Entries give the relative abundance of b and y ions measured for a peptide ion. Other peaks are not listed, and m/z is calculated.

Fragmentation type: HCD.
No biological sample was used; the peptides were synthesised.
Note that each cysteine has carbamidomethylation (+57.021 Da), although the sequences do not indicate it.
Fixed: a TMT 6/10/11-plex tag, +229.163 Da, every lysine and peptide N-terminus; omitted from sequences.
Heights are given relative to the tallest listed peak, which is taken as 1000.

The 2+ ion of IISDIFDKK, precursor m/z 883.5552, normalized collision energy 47
343.254(1000) <b1>
376.276(400) <y1>
456.338(230) <b2>
543.370(100) <b3>
658.397(760) <b4>
733.534(350) <y2>
771.481(60) <b5>
848.561(60) <y3>
995.629(40) <y4>
1033.577(60) <b7>
1108.713(50) <y5>

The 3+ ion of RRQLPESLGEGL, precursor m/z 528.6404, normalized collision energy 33
132.102(700) <y1>
189.123(1000) <y2>
271.690(20) <b2^2>
318.166(20) <y3>
335.719(20) <b3^2>
375.187(20) <y4>
386.271(20) <b1>
392.261(30) <b4^2>
440.788(10) <b5^2>
488.271(10) <y5>
505.309(190) <b6^2>
542.372(10) <b2>
548.825(240) <b7^2>
605.367(220) <b8^2>
633.878(650) <b9^2>
698.399(960) <b10^2>
726.910(650) <b11^2>

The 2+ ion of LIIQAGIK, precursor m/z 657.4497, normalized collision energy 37
343.254(1000) <b1>
376.276(500) <y1>
456.338(810) <b2>
489.360(110) <y2>
546.381(440) <y3>
569.422(390) <b3>
617.418(490) <y4>
697.481(370) <b4>
745.477(390) <y5>
768.518(200) <b5>
825.540(230) <b6>
858.561(470) <y6>
938.624(120) <b7>
971.645(280) <y7>

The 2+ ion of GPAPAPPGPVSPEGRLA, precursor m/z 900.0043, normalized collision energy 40
203.139(40) <y2>
287.192(660) <b1>
359.240(20) <y3>
384.244(200) <b2>
416.262(420) <y4>
455.282(1000) <b3>
463.259(20) <y9^2>
540.296(60) <y11^2>
545.304(20) <y5>
552.334(150) <b4>
588.822(260) <y12^2>
623.371(650) <b5>
642.357(200) <y6>
720.424(40) <b6>
729.389(130) <y7>
798.938(40) <b15^2>
828.457(20) <y8>
874.498(90) <b8>
925.510(80) <y9>
982.532(100) <y10>
1070.620(40) <b10>
1079.584(200) <y11>
1157.652(30) <b11>
1176.637(420) <y12>
1247.674(60) <y13>
1344.727(270) <y14>
1415.764(40) <y15>
1512.817(80) <y16>

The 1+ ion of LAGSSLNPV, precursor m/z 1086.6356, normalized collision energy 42
215.139(250) <y2>
329.182(10) <y3>
343.254(1000) <b1>
414.291(570) <b2>
471.313(490) <b3>
558.345(790) <b4>
645.377(600) <b5>
758.461(80) <b6>
872.504(90) <b7>

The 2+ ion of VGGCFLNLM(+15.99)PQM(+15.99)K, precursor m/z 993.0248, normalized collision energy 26
329.239(375) <b1>
376.276(250) <y1>
603.312(125) <b4>
748.422(1000) <y4>
750.381(250) <b5>
863.465(375) <b6>
895.458(250) <y5>
977.508(250) <b7>
1090.592(500) <b8>
1122.585(125) <y7>
1237.627(500) <b9>

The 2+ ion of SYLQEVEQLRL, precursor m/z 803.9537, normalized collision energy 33
288.203(110) <y2>
317.202(470) <b1>
401.287(70) <y3>
480.266(400) <b2>
529.346(1000) <y4>
593.350(370) <b3>
658.388(200) <y5>
721.408(300) <b4>
738.406(730) <b10^2>
757.457(320) <y6>
850.451(650) <b5>
886.499(180) <y7>
949.519(330) <b6>
1014.558(310) <y8>
1078.562(410) <b7>
1127.642(260) <y9>
1206.620(180) <b8>
1290.705(190) <y10>
1319.704(60) <b9>

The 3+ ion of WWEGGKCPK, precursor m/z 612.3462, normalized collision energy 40
376.276(250) <y1>
416.250(730) <b1>
473.328(1000) <y2>
495.812(50) <y4^2>
524.323(80) <y5^2>
552.834(470) <y6^2>
601.840(120) <b6^2>
602.329(310) <b2>
617.355(300) <y7^2>
633.359(350) <y3>
681.855(90) <b7^2>
710.395(690) <y8^2>
730.381(20) <b8^2>
731.371(330) <b3>
788.393(90) <b4>
845.414(80) <b5>
990.617(20) <y4>
1104.660(140) <y6>
1202.672(20) <b6>
1233.703(90) <y7>
1419.782(50) <y8>